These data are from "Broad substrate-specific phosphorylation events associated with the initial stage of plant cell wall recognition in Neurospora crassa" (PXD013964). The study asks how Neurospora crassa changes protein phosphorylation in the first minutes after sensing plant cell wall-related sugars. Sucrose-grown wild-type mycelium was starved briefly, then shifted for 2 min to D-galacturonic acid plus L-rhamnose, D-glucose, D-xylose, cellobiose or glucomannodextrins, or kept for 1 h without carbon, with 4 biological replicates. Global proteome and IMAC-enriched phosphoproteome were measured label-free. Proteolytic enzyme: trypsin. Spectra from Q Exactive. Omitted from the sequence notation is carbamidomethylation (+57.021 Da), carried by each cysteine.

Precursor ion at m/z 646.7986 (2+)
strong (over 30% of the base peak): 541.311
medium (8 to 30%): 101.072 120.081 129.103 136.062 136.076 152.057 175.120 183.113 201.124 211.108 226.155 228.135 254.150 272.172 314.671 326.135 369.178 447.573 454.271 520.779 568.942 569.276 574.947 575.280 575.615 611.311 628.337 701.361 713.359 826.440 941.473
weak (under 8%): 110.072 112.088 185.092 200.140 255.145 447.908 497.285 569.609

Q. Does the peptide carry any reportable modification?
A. Yes, specifically phosphorylation on S2.

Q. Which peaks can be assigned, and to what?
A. immonium R-NH3 112.088; y1 175.120; b3-H3PO4 254.150; y2-NH3 255.145; y2 272.172; b4-H3PO4 369.178; y5 541.311; y7 713.359; y8 826.440; y9 941.473

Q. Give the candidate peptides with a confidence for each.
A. AS[Phospho]LDIGDPATPR
Confidence: confident, 99%

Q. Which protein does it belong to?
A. Guanine nucleotide exchange factor Vps9 (NCU07301, V5IMU4), residues 602 to 613.